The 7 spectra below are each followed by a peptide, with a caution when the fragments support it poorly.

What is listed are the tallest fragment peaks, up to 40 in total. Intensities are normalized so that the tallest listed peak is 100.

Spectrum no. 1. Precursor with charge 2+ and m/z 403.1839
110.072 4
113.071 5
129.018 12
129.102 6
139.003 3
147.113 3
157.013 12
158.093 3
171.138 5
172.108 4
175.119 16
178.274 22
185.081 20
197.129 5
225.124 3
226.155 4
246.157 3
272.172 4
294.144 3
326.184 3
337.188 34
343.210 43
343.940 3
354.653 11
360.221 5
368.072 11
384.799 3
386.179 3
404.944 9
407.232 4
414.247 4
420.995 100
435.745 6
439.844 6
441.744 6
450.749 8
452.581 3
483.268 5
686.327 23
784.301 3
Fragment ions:
- y3, 343.210
- y1, 175.119
- y3-NH3, 326.184
- y1-NH3, 158.093
- y2, 246.157
Peptide candidates:
* S[+79.9663]PPTPAR, fairly high, 95%
Mods: phosphorylation on S1
Chemical formula: C31H53N10O13P
Calculated mass: 804.3531 Da
Precursor neutral mass: 804.353 Da

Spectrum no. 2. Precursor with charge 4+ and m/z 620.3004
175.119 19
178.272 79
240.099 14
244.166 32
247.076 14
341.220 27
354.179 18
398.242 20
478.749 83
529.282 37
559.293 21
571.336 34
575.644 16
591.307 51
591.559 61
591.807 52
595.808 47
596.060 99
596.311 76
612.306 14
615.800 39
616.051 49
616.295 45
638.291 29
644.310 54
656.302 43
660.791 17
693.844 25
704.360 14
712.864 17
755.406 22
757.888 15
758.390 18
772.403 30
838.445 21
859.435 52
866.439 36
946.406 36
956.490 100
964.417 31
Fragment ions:
- y9, 956.490
- p-H3PO4 4+ isotope, 596.060
- y9 2+, 478.749
- p-H3PO4 4+ 2nd isotope, 596.311
- y6, 644.310
- y8, 859.435
- p-NH3 4+, 616.051
- p-H3PO4 4+, 595.808
- p-NH3 4+ isotope, 616.295
- b6-H3PO4, 656.302
- p-H2O 4+, 615.800
- y5, 529.282
- b8-H2O, 946.406
- b8-H3PO4, 866.439
- y2, 244.166
- b8, 964.417
- y7, 772.403
- y3, 341.220
- y13 2+, 693.844
- y4, 398.242
- y14 2+ isotope, 758.390
- b13-H3PO4 2+, 712.864
- b11-H2O 2+, 660.791
- y16 3+, 575.644
- y14 2+, 757.888
- internal MD, 247.076
Peptide candidates:
* ETERAS[+79.9663]PIKMDLAPSKDMGPPK, fairly high, 90%
* ET[+79.9663]ERASPIKMDLAPSKDMGPPK, very low, 10%
Mods: phosphorylation on S6
Chemical formula: C102H173N28O37PS2
Calculated mass: 2477.1695 Da
Precursor neutral mass: 2477.172 Da

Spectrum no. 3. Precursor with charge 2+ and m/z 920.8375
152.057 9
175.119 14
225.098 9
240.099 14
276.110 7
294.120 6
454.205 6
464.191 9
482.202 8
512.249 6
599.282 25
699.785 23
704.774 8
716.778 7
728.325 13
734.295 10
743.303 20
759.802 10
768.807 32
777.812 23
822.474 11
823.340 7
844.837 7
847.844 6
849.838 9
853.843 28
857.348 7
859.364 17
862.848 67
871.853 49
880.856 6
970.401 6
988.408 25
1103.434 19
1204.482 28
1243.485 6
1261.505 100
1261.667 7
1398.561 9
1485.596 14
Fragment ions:
- y11, 1261.505
- p-H3PO4 2+, 871.853
- y10, 1204.482
- y8, 988.408
- y5, 599.282
- y14-H3PO4 2+, 777.812
- y12 2+, 699.785
- y13 2+, 743.303
- y9, 1103.434
- y7, 859.364
- y13, 1485.596
- y1, 175.119
- y6, 728.325
- y13-H2O 2+, 734.295
- internal SH, 225.098
- y12, 1398.561
- b5-H3PO4, 482.202
- y4, 512.249
- y11-H2O, 1243.485
- y8-H2O, 970.401
Peptide candidates:
* STS[+79.9663]SHGTDEMESSSYR, low, 55%
* STSS[+79.9663]HGTDEMESSSYR, very low, 25%
* S[+79.9663]TSSHGTDEMESSSYR, very low, 15%
Precursor neutral mass: 1839.660 Da

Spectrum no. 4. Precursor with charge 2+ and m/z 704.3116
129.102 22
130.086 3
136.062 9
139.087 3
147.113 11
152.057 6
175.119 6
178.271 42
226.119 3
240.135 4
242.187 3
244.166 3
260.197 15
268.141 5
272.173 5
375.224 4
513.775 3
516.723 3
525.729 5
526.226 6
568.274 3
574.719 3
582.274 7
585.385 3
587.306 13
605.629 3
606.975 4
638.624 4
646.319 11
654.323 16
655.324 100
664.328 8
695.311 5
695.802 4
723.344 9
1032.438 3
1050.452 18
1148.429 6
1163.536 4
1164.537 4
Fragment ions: no assignments
Peptide candidates: unassigned
Precursor neutral mass: 1406.609 Da

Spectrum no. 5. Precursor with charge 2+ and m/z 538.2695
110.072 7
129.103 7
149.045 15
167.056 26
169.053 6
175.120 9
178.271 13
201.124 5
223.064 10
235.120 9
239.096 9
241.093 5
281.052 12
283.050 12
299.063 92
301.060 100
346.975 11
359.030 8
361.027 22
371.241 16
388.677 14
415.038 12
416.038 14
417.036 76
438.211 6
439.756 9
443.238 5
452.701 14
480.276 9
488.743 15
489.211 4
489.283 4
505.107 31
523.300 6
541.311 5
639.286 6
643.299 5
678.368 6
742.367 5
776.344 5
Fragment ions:
- y3, 371.241
- y6 2+, 388.677
- y1, 175.120
- H immonium, 110.072
- y6-H3PO4, 678.368
- y7 2+, 438.211
- y5, 639.286
- y5-H3PO4, 541.311
- y6, 776.344
- b2, 201.124
- p-H3PO4 2+, 489.283
Peptide candidates:
* VTVHST[+79.9663]PVR, low, 55%
* VTVHS[+79.9663]TPVR, low, 45%
Precursor neutral mass: 1074.524 Da

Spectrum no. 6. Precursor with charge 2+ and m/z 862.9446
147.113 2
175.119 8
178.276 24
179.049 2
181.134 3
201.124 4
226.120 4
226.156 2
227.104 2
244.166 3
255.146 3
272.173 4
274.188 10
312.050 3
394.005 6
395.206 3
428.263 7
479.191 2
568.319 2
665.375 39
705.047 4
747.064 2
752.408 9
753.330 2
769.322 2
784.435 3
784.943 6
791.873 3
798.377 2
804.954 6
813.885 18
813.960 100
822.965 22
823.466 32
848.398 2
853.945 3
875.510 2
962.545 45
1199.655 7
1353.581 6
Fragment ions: no assignments
Peptide candidates: unassigned
Precursor neutral mass: 1723.875 Da

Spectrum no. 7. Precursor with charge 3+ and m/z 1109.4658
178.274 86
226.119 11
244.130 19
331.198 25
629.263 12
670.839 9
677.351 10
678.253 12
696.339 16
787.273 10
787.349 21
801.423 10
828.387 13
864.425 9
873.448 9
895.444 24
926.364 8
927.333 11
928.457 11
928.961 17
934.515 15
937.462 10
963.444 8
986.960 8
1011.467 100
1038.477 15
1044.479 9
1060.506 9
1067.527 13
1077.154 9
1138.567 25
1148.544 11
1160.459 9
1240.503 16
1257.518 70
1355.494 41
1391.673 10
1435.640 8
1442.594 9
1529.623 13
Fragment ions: no assignments
Peptide candidates: not identified
Precursor neutral mass: 3325.376 Da

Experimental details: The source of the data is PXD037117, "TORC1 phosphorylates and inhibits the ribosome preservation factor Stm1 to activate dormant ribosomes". Organisms in this study: Saccharomyces cerevisiae and Homo sapiens. Data were collected on Orbitrap Fusion Lumos.